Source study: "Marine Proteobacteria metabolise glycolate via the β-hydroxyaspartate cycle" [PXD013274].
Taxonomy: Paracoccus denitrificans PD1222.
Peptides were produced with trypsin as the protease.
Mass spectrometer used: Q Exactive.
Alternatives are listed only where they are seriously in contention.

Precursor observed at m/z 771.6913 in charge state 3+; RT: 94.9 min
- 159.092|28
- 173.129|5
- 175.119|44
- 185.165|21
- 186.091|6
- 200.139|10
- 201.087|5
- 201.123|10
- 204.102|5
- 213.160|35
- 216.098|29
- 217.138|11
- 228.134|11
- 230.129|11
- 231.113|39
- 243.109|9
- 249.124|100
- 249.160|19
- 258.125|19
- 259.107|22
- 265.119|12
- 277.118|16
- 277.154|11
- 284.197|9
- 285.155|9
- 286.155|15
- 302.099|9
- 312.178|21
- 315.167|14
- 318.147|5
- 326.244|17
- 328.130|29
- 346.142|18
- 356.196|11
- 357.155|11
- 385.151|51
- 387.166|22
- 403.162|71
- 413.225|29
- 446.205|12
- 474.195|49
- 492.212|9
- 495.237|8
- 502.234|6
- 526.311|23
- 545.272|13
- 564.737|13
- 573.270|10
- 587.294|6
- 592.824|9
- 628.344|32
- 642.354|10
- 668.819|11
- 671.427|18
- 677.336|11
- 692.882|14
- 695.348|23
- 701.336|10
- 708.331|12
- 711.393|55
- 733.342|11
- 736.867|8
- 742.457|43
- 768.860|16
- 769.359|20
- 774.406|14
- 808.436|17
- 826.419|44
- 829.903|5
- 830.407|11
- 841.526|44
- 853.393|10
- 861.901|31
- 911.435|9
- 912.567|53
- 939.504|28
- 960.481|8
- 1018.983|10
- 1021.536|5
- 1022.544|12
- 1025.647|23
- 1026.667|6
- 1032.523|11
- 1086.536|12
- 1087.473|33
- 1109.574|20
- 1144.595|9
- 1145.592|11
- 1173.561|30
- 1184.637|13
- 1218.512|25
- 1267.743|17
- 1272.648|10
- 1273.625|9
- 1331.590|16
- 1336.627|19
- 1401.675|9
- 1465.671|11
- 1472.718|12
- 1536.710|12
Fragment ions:
ion	m/z
y1 +R	175.119
y2 +H	312.178
y3 +T	413.225
y4 +L	526.311
y6 +GQ	711.393
y6^2+	356.196
y7 +D	826.419
y8 +L	939.504
y9 +M(ox)	1086.536
y10 +S	1173.561
y10^2+	587.294
y11 +Y	1336.627
y11^2+	668.819
y12 +E	1465.671
y12^2+	733.342
y13 +A	1536.710
y13^2+	768.860
y14^2+ +W	861.901
y15^2+ +V	911.435
y18^2+ +SGA	1018.983
b2 +EF	277.118
b5 +SGA	492.212
y9-CH4SO	1022.544
y10-CH4SO	1109.574
y12-CH4SO	1401.675
y13-CH4SO	1472.718
y14-CH4SO^2+	829.903
y14-NH3^2+	853.393
b2-H2O	259.107
b3-H2O	346.142
b4-H2O	403.162
b5-H2O	474.195
b6-H2O	573.270
a2	249.124
AE internal	201.087
SGA internal	216.098
GAV internal	228.134
WA-CO internal	230.129
WA internal	258.125
VW internal	286.155
SGAV internal	315.167
WAE internal	387.166
immonium W	159.092
y13^2+ M+1	769.359
y14-CH4SO^2+ M+1	830.407
Likeliest peptide: EFSGAVWAEYSM(ox)LDGQLTHR
Chance of being right: 99%
Competing matches: none in contention
Modifications: oxidation on M12; Error: -0.5 ppm; Explained intensity: 52%; Backbone bonds with an ion: 15 of 19; Order taken from the database: E1-F2, S3-A5, G15-Q16